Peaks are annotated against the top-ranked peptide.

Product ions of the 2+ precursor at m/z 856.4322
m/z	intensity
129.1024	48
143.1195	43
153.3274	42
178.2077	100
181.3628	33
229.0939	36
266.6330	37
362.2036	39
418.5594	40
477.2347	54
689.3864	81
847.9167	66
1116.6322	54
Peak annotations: 362.20 = y3 +TNK; 477.23 = y4 +D; 689.39 = y6 +VL; 1116.63 = y10; 229.09 = b2 +NN; 129.10 = y1-H2O; 847.92 = precursor-NH3(2+)
Best hit: NNEHTVQSLVLDTNK (prob. 90%)
Matched intensity: 56%; Bonds covered: 5 of 14; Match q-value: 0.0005; Organism: Trichoplusia ni; Neutral mass: 1710.850 Da; Order not shown by the fragments: E3-T5, V6-L9, V10-L11, T13-K15

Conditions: The study's record names Spodoptera frugiperda and Trichoplusia ni. Recorded for this sample: strain: High Five; material: cells; extract: tryptic peptides, high pH reversed-phase prefractionated; method: MaxQuant Andromeda peak list, HCD FTMS. Digestion protease: trypsin. Fragments with a clear isotope pattern were recalculated as singly charged ions.